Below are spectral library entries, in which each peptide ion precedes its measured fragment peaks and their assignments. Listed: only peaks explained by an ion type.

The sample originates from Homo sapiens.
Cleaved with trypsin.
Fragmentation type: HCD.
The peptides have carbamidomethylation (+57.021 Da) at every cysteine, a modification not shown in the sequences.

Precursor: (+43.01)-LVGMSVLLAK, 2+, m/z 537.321
129.10 <97%> [a1]
130.09 <10%> [y1-NH3]
147.11 <22%> [y1]
157.10 <100%> [b1]
200.14 <3%> [y2-H2O]
201.12 <3%> [y2-NH3]
218.15 <16%> [y2]
228.17 <4%> [a2]
256.16 <25%> [b2]
300.19 <4%> [internal SVL]
313.19 <27%> [b3]
318.15 <3%> [internal MSV]
331.23 <21%> [y3]
375.17 <5%> [internal VGMS]
444.31 <18%> [y4]
543.38 <9%> [y5]
612.31 <3%> [b6-H2O]
630.42 <22%> [y6]
761.46 <18%> [y7]
818.48 <93%> [y8]
917.55 <42%> [y9]
Estimated confidence: confident

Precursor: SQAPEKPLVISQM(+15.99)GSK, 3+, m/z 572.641
129.10 <45%> [y1-H2O]
130.09 <4%> [y1-NH3]
147.11 <8%> [y1]
199.07 <9%> [b2-NH3]
216.10 <100%> [b2]
287.13 <23%> [b3]
291.17 <4%> [y3]
298.14 <8%> [internal APE]
355.20 <24%> [internal PEK]
426.24 <5%> [b8 2+]
589.30 <25%> [y6-CH4SO]
602.34 <8%> [y11 2+]
653.29 <33%> [y6]
664.41 <22%> [internal PEKPLV]
715.39 <26%> [y13 2+]
718.91 <8%> [y14-CH4SO 2+]
750.91 <28%> [y14 2+]
751.41 <30%> [y14 2+ isotope]
766.38 <27%> [y7]
865.45 <11%> [y8]
950.54 <8%> [b9]
1075.58 <50%> [y10]
1203.69 <7%> [y11]
Estimated confidence: confident